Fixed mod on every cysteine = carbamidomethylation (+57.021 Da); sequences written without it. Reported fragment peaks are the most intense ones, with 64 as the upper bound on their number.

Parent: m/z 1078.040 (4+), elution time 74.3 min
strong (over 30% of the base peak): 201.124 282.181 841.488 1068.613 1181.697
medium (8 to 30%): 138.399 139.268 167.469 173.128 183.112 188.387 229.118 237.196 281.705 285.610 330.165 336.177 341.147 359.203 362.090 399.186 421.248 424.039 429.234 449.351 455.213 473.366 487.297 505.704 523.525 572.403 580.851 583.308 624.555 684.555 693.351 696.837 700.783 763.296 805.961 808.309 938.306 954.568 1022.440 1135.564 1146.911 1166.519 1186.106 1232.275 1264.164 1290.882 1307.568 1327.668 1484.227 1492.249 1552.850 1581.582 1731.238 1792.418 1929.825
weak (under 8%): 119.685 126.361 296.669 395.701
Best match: VTVESTPDLEKQPNEN[Deamidated]GVSVQNENFEEIINLPIGSKPSR
Probability correct: 0.70
Next best: VTVESTPDLEKQPN[Deamidated]ENGVSVQNENFEEIINLPIGSKPSR (confidence 0.15)
Localization is not certain.
Organism: Homo sapiens; Measured neutral mass: 4308.131 Da
What each peak is (top candidate): 841.488 (y8); 1068.613 (y10); 282.181 (b3-H2O); 201.124 (b2); 1181.697 (y11); 359.203 (y3); 229.118 (internal-VE); 183.112 (b2-H2O); 173.128 (a2); 583.308 (internal-PDLEK); 1186.106 (y21^2); 330.165 (internal-TVE); 421.248 (y8^2); 1264.164 (y23^2); 429.234 (b4); 455.213 (internal-PDLE); 954.568 (y9); 1327.668 (b12); 487.297 (y4); 341.147 (internal-PNE); 1552.850 (y14)

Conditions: The sample derives from Homo sapiens. The sample: clinical group: histologically normal; time: adult; material: pancreas; extract: basic reversed-phase peptide fractionation; method: basic reversed-phase fractionation, LTQ Orbitrap Elite; fraction: 11. Peptides were produced with trypsin as the protease. Fragmentation mode: HCD.